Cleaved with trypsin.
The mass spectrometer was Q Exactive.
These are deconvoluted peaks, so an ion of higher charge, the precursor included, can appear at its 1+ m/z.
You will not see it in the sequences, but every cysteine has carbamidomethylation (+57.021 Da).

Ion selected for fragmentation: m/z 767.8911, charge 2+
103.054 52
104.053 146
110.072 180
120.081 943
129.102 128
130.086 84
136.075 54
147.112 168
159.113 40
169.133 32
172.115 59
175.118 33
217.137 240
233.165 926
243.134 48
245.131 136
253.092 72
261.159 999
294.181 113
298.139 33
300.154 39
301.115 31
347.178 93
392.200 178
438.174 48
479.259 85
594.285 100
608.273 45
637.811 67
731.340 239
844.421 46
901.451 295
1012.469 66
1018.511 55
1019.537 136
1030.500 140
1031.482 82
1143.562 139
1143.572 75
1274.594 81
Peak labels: 147.11 [y1+ +K] | 294.18 [y2+ +F] | 479.26 [y4+ +NA] | 594.29 [y5+ +D] | 731.34 [y6+ +H] | 844.42 [y7+ +L] | 901.45 [y8+ +G] | 1030.50 [y9+ +E] | 1143.57 [y10+ +L] | 1274.59 [y11+ +M] | 637.81 [y11++] | 261.16 [b2+ +FL] | 392.20 [b3+ +M] | 129.10 [y1-H2O+] | 130.09 [y1-NH3+] | 1012.47 [y9-H2O+] | 233.17 [a2+] | 217.14 [LM-CO internal] | 243.13 [LE internal] | 245.13 [LM internal] | 253.09 [HD internal] | 300.15 [LEG internal] | 301.12 [DNA internal] | 438.17 [HDNA internal] | 104.05 [M immonium] | 110.07 [H immonium] | 120.08 [F immonium]
Proposed peptides:
1) FLMLEGLHDNAFK, very strong, 99%
Molecular formula: C71H107N17O19S; Calculated monoisotopic mass: 1533.7650 Da; Precursor error: +1.7 ppm; Matched intensity: 87%; Bonds covered: 10 of 12; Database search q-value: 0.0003; Observed mass: 1533.768 Da